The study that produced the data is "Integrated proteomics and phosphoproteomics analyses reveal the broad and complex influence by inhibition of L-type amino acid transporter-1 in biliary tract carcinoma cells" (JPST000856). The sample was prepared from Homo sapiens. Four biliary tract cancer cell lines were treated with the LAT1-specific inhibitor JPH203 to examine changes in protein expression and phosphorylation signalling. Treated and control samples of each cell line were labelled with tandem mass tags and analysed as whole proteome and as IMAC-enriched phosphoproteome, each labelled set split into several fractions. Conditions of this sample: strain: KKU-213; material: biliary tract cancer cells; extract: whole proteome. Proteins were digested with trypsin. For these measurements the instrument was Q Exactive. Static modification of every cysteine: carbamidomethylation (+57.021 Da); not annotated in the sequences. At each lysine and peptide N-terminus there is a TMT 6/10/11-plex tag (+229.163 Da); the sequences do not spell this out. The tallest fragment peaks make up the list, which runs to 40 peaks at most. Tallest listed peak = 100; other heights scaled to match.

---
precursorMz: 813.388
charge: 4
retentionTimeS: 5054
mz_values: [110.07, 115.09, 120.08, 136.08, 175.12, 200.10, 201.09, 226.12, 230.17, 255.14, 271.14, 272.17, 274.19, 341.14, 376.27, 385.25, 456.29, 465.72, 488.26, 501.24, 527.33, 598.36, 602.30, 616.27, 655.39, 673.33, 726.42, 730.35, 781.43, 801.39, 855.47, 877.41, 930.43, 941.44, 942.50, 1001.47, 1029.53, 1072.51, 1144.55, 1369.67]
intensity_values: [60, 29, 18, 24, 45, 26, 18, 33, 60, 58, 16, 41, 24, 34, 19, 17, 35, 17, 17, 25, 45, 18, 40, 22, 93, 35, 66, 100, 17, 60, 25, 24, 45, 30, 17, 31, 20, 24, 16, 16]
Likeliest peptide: EENAGAEAAQSLSHEQPQDSSEAGAAALPR
Estimated confidence: firm, 99%
Other candidates: n/a
PTMs: only the fixed ones
Formula: C130[13C]4H213N40[15N]O53
Matched intensity: 86%
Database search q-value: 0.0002
From protein: Protein TASOR (TASOR, Q9UK61)
Position in protein: 58-87
Measured neutral mass: 3249.523 Da
Order not fixed by the main ion series: E1-E2, Q10-E15, P17-Q18
Annotated peaks: y1 at 175.12; y2 at 272.17; y3 at 385.25; y4 at 456.29; y5 at 527.33; y6 at 598.36; y7 at 655.39; y8 at 726.42; y9 at 855.47; y10 at 942.50; y11 at 1029.53; y12 at 1144.55; y14 at 1369.67; b2 at 488.26; b3 at 602.30; b4 at 673.33; b5 at 730.35; b6 at 801.39; b7 at 930.43; b8 at 1001.47; b9 at 1072.51; b15(2+) at 877.41; b16(2+) at 941.44; y2-NH3 at 255.14; int AQ at 200.10; int AE at 201.09; int QP at 226.12; int AAQ at 271.14; int PQD at 341.14; H immonium at 110.07; cleaved tag at 230.17